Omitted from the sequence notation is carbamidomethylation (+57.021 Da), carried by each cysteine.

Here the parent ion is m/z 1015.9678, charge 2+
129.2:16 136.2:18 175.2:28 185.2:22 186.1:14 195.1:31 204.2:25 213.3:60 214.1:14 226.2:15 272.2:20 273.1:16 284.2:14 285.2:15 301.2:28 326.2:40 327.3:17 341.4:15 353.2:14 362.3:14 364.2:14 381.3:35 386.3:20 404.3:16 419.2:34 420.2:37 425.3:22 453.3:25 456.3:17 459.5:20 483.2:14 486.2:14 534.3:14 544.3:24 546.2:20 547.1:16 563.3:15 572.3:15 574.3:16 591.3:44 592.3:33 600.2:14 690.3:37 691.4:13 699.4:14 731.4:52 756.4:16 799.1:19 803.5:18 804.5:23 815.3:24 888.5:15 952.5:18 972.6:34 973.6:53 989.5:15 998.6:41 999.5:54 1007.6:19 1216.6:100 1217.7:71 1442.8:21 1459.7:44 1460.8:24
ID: TGIYHGGEPLCDNVNTQR
Confidence: good
Alternatives: none close
Modified residues: only the fixed ones | Molecular formula: C84H131N27O30S | Calculated monoisotopic mass: 2029.9276 Da | Matched intensity: 31% | Residues the ladder does not order: T1-I3, G6-E8, P9-D12, N13-N15, T16-Q17
Labelled peaks:
136.2 Imm-Y
175.2 y1
272.2 b3
285.2 y2-H2O
386.3 y3-H2O
404.3 y3
544.3 a5
572.3 b5
731.4 y6
799.1 y14++
815.3 b8
989.5 y8-NH3
1216.6 y10
1217.7 y10 isotope
1459.7 y13
1460.8 y13 isotope

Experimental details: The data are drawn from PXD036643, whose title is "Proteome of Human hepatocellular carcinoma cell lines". The sample is from Homo sapiens. Sample conditions: run type: fraction series; strain: HCCLM3; material: cultured cells; health: hepatocellular carcinoma; medium: DMEM with 10% fetal bovine serum; extract: whole-cell lysate tryptic peptides, high-pH reversed-phase fractionated; fraction: 3. Enzyme used for proteolysis: trypsin. Acquisition details: instrument Q Exactive HF, fragmentation HCD. Low-resolution MS/MS; allow 0.5 m/z on fragment masses.